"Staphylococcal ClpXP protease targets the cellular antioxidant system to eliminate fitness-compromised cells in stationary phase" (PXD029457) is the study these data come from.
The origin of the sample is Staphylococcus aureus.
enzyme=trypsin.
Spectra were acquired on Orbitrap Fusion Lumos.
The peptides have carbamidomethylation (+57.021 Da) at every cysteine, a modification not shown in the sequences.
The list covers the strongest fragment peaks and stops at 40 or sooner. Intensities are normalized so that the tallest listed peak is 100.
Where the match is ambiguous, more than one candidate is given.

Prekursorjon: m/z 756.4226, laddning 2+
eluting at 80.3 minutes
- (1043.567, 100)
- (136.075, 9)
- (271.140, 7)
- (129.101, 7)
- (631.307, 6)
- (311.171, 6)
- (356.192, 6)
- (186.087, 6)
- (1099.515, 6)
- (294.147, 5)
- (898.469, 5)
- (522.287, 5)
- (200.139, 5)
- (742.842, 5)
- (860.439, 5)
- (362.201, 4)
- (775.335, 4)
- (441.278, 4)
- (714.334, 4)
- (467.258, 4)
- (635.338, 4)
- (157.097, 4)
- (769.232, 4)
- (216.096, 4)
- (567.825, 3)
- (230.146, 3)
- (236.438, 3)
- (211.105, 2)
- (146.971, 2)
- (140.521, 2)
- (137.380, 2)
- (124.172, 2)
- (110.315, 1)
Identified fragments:
- 1043.567: y10
- 522.287: y10++
- 186.087: b2
- 356.192: b4
- 129.101: int. GV-CO
- 157.097: int. GV
Rank 1: ANIGIPTAVIGVCAR
Confidence: 0.60
Alternative assignments: anything else, probability 0.40
Precursor neutral mass: 1510.831 Da